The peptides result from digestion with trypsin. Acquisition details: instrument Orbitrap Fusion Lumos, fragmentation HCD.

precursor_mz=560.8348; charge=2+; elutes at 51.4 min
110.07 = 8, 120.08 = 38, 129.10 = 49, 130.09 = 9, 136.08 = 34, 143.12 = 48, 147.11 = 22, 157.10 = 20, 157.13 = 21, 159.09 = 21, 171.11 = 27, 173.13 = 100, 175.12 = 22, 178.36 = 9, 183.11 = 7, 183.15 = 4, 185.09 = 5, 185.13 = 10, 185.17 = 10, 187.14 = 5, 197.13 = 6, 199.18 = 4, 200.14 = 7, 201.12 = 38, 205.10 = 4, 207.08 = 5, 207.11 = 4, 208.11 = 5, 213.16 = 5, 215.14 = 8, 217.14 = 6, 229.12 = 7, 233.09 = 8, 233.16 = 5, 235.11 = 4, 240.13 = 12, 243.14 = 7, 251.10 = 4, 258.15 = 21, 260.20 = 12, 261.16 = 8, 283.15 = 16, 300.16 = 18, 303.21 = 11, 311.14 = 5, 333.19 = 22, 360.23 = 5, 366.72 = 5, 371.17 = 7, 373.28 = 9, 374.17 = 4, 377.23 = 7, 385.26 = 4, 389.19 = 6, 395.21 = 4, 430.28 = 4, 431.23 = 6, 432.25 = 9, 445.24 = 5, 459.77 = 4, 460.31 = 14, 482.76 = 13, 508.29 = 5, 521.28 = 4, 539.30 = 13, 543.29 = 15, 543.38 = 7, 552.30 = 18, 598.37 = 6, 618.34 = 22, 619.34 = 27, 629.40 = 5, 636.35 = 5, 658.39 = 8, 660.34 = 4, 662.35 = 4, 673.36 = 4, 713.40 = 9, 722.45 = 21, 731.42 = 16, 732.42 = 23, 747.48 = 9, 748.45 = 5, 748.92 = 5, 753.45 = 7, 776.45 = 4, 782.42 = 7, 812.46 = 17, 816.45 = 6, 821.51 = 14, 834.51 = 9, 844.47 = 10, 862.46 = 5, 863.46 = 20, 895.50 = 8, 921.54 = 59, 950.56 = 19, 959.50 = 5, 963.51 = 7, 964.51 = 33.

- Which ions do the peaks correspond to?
  * 129.10 = y1-H2O
* 130.09 = y1-NH3
* 136.08 = imm(Y)
* 143.12 = a2
* 147.11 = y1
* 171.11 = b2
* 260.20 = y2
* 300.16 = b3
* 373.28 = y3
* 460.31 = y4
* 722.45 = y6
* 821.51 = y7
* 950.56 = y8

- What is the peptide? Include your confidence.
  1. GIEVYVSIIK: 99%

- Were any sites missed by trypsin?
  Missed sites: 0.

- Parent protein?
  N-acyl-aliphatic-L-amino acid amidohydrolase (AT9943_LOCUS17832, A0A7G2F449), residues 525 to 534 (other genes whose proteins hold it: 2).

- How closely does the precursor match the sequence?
  A theoretical m/z of 560.8343 puts the error at +1.0 ppm.

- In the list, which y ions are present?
  y1, y2, y3, y4, y6, y7 and y8.